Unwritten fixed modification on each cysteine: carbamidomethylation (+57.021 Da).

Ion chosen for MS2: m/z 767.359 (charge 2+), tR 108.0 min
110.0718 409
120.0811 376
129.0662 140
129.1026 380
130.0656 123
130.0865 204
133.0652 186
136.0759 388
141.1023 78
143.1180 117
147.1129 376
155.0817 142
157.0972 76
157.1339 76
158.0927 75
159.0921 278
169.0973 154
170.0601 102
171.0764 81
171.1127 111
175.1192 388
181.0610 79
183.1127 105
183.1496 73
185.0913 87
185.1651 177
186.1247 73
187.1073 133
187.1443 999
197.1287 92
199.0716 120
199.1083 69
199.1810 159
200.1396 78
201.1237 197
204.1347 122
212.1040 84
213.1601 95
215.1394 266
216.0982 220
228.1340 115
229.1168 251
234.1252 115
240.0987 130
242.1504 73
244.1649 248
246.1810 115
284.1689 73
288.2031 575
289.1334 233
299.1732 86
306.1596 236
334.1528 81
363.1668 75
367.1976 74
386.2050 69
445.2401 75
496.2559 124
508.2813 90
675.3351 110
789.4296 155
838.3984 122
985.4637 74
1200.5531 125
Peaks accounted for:
- 147.11: y1
- 244.16: y2
- 445.24: y4
- 675.34: y6
- 838.40: y7
- 985.46: y8
- 1200.55: y10
- 334.15: b2
- 129.10: y1-H2O
- 130.09: y1-NH3
- 306.16: a2
- 363.17: int(FSQ)
- 120.08: imm. F
- 136.08: imm. Y
- 159.09: imm. W
Putative peptide: WFSQFYTENSPK (very strong)
Modified residues: none; Explained intensity: 29%; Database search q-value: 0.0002; From protein: Cholesterol 7-desaturase (daf-36, Q17938); Protein positions: 400-411; Organism: Caenorhabditis elegans; Measured neutral mass: 1532.703 Da; Residues the ladder does not order: W1-F2, S3-Q4, T7-E8, N9-S10

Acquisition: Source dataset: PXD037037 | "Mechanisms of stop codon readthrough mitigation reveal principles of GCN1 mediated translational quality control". Species listed for the study: Caenorhabditis elegans and Homo sapiens. Enzyme: trypsin. Precursors were fragmented using HCD; instrument: Q Exactive HF.